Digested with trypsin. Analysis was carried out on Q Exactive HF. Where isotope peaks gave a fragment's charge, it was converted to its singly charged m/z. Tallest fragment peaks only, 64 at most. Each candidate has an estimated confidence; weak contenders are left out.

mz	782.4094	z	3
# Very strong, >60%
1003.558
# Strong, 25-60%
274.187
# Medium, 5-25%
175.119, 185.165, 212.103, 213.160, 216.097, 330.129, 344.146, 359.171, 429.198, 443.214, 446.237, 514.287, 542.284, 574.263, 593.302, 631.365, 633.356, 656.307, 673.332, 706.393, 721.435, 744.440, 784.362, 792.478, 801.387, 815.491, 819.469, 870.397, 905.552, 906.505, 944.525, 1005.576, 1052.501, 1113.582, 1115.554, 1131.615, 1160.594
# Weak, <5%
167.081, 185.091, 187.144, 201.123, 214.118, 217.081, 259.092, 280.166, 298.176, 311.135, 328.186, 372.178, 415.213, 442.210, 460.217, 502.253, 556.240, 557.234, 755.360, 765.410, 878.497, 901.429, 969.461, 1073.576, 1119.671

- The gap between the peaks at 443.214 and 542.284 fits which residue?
  Gap of 99.070 observed, consistent with residue mass 99.068 for valine (V).

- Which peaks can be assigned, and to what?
  175.12 = y1+ +R, 274.19 = y2+ +V, 446.24 = y4+ +GD, 593.30 = y5+ +F, 706.39 = y6+ +L, 819.47 = y7+ +L, 906.51 = y8+ +S, 1003.56 = y9+ +P, 1131.62 = y10+ +Q, 213.16 = b2+ +VL, 328.19 = b3+ +D, 443.21 = b4+ +D, 542.28 = b5+ +V, 185.17 = a2+, 514.29 = a5+, 167.08 = internal PS-H2O, 185.09 = internal PS, 201.12 = internal SL, 212.10 = internal PN, 214.12 = internal NV, 216.10 = internal TN, 280.17 = internal PSL-H2O, 298.18 = internal PSL, 330.13 = internal DDV, 344.15 = internal LDD, 359.17 = internal PNF, 460.22 = internal PNFT, 574.26 = internal PNFTN, 673.33 = internal PNFTNV

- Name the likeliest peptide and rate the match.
  VLDDVPNFTNVQPSLLFGDVR
P(correct): 99%

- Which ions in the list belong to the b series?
  b2, b3, b4 and b5.

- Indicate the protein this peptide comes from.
  Xylanolytic transcriptional activator regulatory domain-containing protein (VDGE_07846, A0A444RML5), residues 923 to 943 (not unique: other genes encoding it, 1).

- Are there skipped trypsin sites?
  Zero missed sites.

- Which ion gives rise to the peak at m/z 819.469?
  At m/z 819.469 the ion is y7+, which denotes the last 7 residues (LLFGDVR), charge 1+.